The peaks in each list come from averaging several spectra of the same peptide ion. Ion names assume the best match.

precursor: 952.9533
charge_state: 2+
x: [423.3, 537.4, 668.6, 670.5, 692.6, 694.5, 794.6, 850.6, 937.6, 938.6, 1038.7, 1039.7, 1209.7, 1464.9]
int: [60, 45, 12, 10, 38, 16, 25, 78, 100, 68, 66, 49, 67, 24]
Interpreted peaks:
423.3: y3
668.6: a6
692.6: y6
850.6: y8
937.6: y9
938.6: y9 M+1
1038.7: y10
1039.7: y10 M+1
1209.7: y12
1464.9: b15-H2O
Peptide: MVFGNM(ox)GNTSGTGVLFTR, possible; alternatively M(ox)VFGNMGNTSGTGVLFTR, unlikely
Positional isomers that this scan does not fully resolve.

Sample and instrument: The analysed material came from Zea mays. Fragmentation used: HCD. MS2 resolution: low (0.5 m/z tolerance).